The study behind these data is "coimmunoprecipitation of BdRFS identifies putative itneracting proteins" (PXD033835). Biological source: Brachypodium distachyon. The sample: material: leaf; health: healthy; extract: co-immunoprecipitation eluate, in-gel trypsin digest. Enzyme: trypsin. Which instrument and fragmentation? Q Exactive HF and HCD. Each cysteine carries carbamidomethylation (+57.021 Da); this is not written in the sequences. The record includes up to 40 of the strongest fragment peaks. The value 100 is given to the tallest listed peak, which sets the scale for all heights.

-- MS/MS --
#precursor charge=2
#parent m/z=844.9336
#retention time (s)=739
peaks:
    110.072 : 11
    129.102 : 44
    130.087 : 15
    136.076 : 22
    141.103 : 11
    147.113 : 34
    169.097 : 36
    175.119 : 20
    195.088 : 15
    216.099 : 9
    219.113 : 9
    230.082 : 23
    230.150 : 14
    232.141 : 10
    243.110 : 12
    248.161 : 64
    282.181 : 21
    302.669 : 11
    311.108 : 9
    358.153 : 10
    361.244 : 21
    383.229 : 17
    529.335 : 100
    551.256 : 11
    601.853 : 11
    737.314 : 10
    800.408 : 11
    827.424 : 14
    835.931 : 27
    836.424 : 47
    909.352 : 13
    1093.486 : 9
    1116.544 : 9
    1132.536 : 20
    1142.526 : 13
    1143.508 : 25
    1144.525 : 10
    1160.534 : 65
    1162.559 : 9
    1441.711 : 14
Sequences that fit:
1. QNEDYRSPAVPALTK (confidence 0.90)
Modifications: none
Monoisotopic mass: 1687.8529 Da
Error: -0.2 ppm
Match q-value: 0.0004
Protein: Aminotransferase class V domain-containing protein (BRADI_3g39750v3, A0A0Q3FGU5)
Protein's organism: Brachypodium distachyon
Explained peaks: 147.113 = y1; 248.161 = y2; 361.244 = y3; 529.335 = y5; 601.853 = y11++; 243.110 = b2; 1160.534 = b10; 1441.711 = b13; 129.102 = y1-H2O; 130.087 = y1-NH3; 230.150 = y2-H2O; 1142.526 = b10-H2O; 1143.508 = b10-NH3; 1132.536 = a10; 835.931 = precursor-H2O++; 836.424 = precursor-NH3++; 141.103 = int(PA-CO); 169.097 = int(PA); 282.181 = int(PAL); 383.229 = int(PALT); 136.076 = immonium Y